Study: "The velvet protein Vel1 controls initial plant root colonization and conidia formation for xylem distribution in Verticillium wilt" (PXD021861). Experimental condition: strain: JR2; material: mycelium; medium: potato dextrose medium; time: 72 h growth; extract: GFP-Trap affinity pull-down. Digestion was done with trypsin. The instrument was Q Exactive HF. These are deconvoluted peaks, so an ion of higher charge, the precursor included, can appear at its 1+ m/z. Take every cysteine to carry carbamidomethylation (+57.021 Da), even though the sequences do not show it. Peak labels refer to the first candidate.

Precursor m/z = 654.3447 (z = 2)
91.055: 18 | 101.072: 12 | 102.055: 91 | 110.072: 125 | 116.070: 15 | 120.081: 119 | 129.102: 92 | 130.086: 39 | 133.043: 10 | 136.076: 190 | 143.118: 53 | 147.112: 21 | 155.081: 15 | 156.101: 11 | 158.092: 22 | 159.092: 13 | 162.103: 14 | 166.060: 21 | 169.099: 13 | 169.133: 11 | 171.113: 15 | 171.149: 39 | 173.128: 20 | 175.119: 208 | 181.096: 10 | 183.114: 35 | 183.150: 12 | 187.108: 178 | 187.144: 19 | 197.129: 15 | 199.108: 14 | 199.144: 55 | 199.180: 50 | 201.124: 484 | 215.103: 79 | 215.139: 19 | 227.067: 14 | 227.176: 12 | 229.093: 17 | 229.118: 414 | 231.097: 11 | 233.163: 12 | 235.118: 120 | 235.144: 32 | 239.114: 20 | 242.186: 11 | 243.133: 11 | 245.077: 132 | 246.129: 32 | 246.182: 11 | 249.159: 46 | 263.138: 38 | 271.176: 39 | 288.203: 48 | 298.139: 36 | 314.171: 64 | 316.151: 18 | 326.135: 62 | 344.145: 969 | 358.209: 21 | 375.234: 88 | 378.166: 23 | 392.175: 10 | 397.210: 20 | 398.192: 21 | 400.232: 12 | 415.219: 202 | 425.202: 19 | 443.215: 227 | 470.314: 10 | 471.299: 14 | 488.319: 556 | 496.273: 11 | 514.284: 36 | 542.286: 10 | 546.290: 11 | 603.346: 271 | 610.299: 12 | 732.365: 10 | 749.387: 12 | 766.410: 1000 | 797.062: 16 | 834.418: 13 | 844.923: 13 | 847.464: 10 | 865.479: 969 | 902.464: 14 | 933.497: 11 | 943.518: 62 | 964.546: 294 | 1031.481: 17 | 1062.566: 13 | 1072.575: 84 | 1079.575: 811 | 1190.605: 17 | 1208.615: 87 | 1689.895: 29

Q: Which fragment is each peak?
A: imm(E) at 102.055 | imm(Y) at 136.076 | y1-NH3 at 158.092 | VV-CO internal at 171.149 | y1 at 175.119 | DV-CO internal at 187.108 | VV internal at 199.144 | a2 at 201.124 | DV internal at 215.103 | ED-H2O internal at 227.067 | b2 at 229.118 | VY-CO internal at 235.144 | ED internal at 245.077 | VY internal at 263.138 | y2-NH3 at 271.176 | y2 at 288.203 | DVV internal at 314.171 | a3 at 316.151 | b3-H2O at 326.135 | b3 at 344.145 | y3-NH3 at 358.209 | y3 at 375.234 | VYD internal at 378.166 | a4 at 415.219 | b4-H2O at 425.202 | b4 at 443.215 | y4-H2O at 470.314 | y4 at 488.319 | a5 at 514.284 | b5 at 542.286 | y5 at 603.346 | y6-NH3 at 749.387 | y6 at 766.410 | y7-H2O at 847.464 | y7 at 865.479 | y8 at 964.546 | y9 at 1079.575 | y10-H2O at 1190.605 | y10 at 1208.615

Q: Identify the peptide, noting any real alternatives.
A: VEDVVYDLSLR
Confidence in the match: 0.99
Alternative assignments: none close